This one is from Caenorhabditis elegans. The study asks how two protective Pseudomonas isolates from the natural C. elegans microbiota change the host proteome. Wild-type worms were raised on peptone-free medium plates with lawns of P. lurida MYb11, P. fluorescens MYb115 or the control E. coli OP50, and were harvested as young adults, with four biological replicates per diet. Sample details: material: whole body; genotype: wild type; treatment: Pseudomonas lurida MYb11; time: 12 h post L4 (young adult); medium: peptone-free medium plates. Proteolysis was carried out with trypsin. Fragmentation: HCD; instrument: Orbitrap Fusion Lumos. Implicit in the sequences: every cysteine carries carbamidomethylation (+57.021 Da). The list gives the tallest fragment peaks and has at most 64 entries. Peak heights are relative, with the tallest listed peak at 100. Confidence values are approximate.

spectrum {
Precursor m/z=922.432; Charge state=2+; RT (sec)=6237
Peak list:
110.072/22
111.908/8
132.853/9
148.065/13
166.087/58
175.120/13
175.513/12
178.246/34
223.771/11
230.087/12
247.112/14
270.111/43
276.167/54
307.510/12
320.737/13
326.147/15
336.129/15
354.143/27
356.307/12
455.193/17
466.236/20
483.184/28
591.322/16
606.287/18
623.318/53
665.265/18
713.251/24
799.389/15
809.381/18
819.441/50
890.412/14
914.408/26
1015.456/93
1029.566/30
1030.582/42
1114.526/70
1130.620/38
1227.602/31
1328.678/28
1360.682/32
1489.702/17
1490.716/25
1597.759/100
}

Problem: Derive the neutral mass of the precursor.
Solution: 1842.849 Da, calculated as (m/z − 1.00728) × 2.

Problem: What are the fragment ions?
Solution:
- 175.120: y1 +R
- 276.167: y2 +T
- 914.408: y7
- 1015.456: y8 +T
- 1114.526: y9 +V
- 1227.602: y10 +L
- 1597.759: y14
- 799.389: y14^2+
- 247.112: b2 +VM[Oxidation]
- 270.111: internal-PGD

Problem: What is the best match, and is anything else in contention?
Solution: VM[Oxidation]PGDTLVTTCVYDTR
How sure: confident, 99%

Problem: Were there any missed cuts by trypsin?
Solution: It has none.